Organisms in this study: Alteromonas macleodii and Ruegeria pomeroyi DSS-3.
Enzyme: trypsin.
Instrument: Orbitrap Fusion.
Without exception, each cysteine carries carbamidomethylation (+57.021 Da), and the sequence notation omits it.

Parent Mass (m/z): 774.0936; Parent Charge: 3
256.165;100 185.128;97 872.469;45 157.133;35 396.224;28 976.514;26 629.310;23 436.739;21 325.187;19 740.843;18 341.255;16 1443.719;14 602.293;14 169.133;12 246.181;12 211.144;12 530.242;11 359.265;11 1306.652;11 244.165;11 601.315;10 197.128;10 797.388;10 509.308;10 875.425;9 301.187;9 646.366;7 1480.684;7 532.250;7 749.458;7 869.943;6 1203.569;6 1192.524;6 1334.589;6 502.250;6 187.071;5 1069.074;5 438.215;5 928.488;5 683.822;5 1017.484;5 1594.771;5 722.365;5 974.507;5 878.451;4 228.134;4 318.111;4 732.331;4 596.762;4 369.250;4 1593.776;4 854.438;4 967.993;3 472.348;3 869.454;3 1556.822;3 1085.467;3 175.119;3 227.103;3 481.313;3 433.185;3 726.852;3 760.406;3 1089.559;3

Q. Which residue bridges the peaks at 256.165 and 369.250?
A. Here the gap is 113.085, a match for leucine or isoleucine (L/I) with its residue mass of 113.084.

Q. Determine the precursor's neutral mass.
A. Mass (neutral) 2319.259 Da, computed as (m/z − 1.00728) × 3.

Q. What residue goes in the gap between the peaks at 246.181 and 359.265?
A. The interval measures 113.084 and matches leucine or isoleucine (L/I), residue mass 113.084.

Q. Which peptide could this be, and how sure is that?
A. LAALPVQAIHNDVNDYNILVK - near certain

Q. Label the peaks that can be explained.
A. a_2 157.133, int. PV-CO 169.133, b_2 185.128, int. PV 197.128, int. LP 211.144, int. VQ 228.134, y_2 246.181, b_3 256.165, int. PVQ 325.187, y_3-H2O 341.255, y_3 359.265, b_4 369.250, int. PVQA 396.224, y_4 472.348, int. PVQAI 509.308, int. PVQAIH 646.366, y_12(2+) 722.365, y_6 749.458, y_15-H2O(2+) 869.454, y_15-NH3(2+) 869.943, y_15(2+) 878.451, y_17-NH3(2+) 967.993, y_17(2+) 976.514, y_11 1306.652, y_12 1443.719

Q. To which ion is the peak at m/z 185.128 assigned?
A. The peak at m/z 185.128 is b_2: the first 2 residues (LA), charge 1+.